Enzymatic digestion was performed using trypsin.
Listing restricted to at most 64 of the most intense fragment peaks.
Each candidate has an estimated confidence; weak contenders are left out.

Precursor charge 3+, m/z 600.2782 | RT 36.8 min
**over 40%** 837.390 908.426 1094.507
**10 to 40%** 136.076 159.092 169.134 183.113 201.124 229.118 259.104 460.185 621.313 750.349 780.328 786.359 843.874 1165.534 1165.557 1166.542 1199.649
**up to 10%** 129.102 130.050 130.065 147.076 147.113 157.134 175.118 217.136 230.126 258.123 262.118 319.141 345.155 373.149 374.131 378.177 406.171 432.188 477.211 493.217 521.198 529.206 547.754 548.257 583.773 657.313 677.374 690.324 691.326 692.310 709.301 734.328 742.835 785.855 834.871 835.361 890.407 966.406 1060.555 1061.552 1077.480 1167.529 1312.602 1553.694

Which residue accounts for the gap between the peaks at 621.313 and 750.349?
gap=129.036; residue=glutamate (E); residue mass=129.043

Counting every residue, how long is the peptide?
Peptide length = 16 residues.

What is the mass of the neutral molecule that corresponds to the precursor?
The value is 1797.813 Da, the product of (m/z − 1.00728) and 3.

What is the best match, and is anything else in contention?
LDSGNFAWASEGC[+57.0215]TRK, probability 99%

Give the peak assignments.
147.113 is y1; 621.313 is y5; 750.349 is y6; 837.390 is y7; 908.426 is y8; 1094.507 is y9; 547.754 is y9 2+; 1165.534 is y10; 1312.602 is y11; 785.855 is y14 2+; 229.118 is b2; 129.102 is y1-H2O; 890.407 is y8-H2O; 1077.480 is y9-NH3; 1553.694 is y14-NH3; 834.871 is y15-NH3 2+; 201.124 is a2; 258.123 is internal AW; 259.104 is internal SGN; 262.118 is internal NF; 319.141 is internal GNF; 345.155 is internal WAS; 374.131 is internal DSGN; 406.171 is internal SGNF; 159.092 is imm W

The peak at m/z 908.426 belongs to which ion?
The peak at m/z 908.426 comes from y8, that is, the last 8 residues (ASEGCTRK), charge 1+.